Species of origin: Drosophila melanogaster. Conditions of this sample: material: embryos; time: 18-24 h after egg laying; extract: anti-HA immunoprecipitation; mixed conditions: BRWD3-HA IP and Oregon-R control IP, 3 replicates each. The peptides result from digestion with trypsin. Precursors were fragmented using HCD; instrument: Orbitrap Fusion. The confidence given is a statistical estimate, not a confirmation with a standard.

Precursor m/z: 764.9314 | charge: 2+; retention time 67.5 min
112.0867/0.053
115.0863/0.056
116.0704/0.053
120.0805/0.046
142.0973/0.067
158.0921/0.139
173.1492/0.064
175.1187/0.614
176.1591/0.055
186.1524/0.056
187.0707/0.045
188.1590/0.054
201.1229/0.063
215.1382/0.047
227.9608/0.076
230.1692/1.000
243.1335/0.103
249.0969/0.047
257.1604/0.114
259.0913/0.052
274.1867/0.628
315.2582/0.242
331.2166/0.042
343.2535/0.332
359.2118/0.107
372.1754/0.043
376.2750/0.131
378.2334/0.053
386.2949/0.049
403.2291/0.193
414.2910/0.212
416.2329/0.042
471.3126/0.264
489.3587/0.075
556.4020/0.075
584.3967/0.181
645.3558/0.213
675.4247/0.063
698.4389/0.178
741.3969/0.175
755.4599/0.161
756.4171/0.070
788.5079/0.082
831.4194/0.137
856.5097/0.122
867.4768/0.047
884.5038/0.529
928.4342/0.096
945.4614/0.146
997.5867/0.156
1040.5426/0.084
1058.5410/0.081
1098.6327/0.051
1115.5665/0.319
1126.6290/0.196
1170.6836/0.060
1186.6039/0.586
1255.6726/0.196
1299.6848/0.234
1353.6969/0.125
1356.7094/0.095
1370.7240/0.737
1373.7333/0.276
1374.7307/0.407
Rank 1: (+229.16)-LAGLNGELEEVR
Probability correct: 99%
Close rivals: n/a
Modified residues: a TMT 6/10/11-plex tag on the N-terminus; Elemental formula: C63[13C]4H114N17[15N]O22; Precursor error: +1.5 ppm; Explained intensity: 70%; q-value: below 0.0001; Protein match: Paramyosin, long form (Prm, P35415); Measured neutral mass: 1527.848 Da
Explained peaks: 112.0867 = imm(R-NH3) | 158.0921 = y1-NH3 | 175.1187 = y1 | 187.0707 = internal GE | 215.1382 = internal EL-CO | 230.1692 = whole tag | 243.1335 = internal EL | 257.1604 = y2-NH3 | 259.0913 = internal EE | 274.1867 = y2 | 315.2582 = a1 | 343.2535 = b1 | 372.1754 = internal ELE | 386.2949 = a2 | 403.2291 = y3 | 414.2910 = b2 | 471.3126 = b3 | 556.4020 = a4 | 584.3967 = b4 | 645.3558 = y5 | 698.4389 = b5 | 755.4599 = b6 | 756.4171 = p-NH3²⁺ | 831.4194 = y7 | 856.5097 = a7 | 867.4768 = b7-NH3 | 884.5038 = b7 | 928.4342 = y8-NH3 | 945.4614 = y8 | 997.5867 = b8 | 1040.5426 = y9-H2O | 1058.5410 = y9 | 1098.6327 = a9 | 1115.5665 = y10 | 1126.6290 = b9 | 1186.6039 = y11 | 1255.6726 = b10